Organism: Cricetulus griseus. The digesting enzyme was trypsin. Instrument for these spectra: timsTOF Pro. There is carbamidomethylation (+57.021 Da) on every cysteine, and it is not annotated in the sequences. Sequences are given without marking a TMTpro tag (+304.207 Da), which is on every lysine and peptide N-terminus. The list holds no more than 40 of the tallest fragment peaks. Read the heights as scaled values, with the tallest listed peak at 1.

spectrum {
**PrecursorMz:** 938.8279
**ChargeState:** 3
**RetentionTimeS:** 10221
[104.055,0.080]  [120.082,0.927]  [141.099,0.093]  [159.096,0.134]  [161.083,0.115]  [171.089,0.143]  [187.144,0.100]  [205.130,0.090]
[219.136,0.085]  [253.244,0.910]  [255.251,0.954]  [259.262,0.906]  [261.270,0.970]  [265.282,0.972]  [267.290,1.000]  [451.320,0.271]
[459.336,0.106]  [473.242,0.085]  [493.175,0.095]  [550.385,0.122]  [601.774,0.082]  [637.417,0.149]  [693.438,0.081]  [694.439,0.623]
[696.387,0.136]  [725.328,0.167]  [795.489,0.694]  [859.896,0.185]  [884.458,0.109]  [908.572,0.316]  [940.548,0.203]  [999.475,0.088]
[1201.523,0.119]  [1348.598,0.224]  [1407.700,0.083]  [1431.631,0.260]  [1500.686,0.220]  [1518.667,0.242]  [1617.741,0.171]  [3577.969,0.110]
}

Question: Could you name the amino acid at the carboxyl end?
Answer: Lysine, K.

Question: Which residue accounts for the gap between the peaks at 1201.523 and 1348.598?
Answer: It works out to 147.075, which fits phenylalanine (F) (residue mass 147.068).

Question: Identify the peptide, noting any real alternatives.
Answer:
  YLDGMDSDFTSVTGLLTGSVK: 99%

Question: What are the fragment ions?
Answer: 451.320 (y1), 550.385 (y2), 637.417 (y3), 694.439 (y4), 795.489 (y5), 908.572 (y6), 696.387 (b3), 884.458 (b5), 999.475 (b6), 1201.523 (b8), 1348.598 (b9), 1431.631 (b10-18), 1518.667 (b11-18), 1617.741 (b12-18), 104.055 (immonium M), 120.082 (immonium F)

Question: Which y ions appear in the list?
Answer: y1, y2, y3, y4, y5 and y6.

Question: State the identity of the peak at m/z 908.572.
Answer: Ion: y6. m/z: 908.572. Corresponds to the last 6 residues (LTGSVK), charge 1+.

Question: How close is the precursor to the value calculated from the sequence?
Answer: Calculated m/z 938.8291 implies an error of -1.3 ppm.

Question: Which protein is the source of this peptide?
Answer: BET1-like protein (H671_3g10424, A0A098KXC7), residues 133 to 153 (other genes whose proteins hold it: 1).